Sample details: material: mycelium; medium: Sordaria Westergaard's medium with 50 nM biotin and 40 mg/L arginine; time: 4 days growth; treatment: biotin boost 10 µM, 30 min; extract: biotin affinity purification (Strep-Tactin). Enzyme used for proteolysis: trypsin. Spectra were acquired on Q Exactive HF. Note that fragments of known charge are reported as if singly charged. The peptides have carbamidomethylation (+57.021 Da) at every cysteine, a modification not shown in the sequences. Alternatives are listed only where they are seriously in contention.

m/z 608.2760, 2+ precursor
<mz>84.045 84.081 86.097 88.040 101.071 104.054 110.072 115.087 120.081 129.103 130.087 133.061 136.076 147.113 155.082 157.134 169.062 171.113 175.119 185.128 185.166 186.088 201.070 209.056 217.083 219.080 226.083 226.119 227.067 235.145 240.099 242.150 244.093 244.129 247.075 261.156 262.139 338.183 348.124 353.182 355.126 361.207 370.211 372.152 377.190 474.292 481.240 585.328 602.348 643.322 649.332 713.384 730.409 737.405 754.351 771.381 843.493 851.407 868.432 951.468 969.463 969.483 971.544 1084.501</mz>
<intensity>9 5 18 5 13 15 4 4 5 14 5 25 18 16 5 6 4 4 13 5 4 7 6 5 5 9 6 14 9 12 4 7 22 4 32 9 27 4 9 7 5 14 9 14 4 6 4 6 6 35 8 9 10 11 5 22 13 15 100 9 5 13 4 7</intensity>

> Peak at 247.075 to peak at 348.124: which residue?
They sit 101.049 apart, and that matches threonine (T) (residue mass 101.048).

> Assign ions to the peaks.
175.12 = y1 | 338.18 = y2 | 643.32 = y5 | 771.38 = y6 | 868.43 = y7 | 969.48 = y8 | 1084.50 = y9 | 247.08 = b2 | 348.12 = b3 | 754.35 = y6-NH3 | 377.19 = y6-H2O++ | 851.41 = y7-NH3 | 951.47 = y8-H2O | 219.08 = a2 | 186.09 = int(QG) | 217.08 = int(DT) | 226.12 = int(PQ) | 84.05 = imm(Q-NH3) | 88.04 = imm(D) | 101.07 = imm(Q) | 104.05 = imm(M) | 120.08 = imm(F) | 136.08 = imm(Y)

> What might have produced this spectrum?
MDTPQGTFYR, probability 99%

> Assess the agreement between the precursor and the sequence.
We calculate m/z 608.2768, so the error is -1.3 ppm.

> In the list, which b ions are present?
b2 and b3.

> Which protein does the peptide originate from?
Uncharacterized protein (SMACR_01267, A0A8S9A063), residues 707 to 716.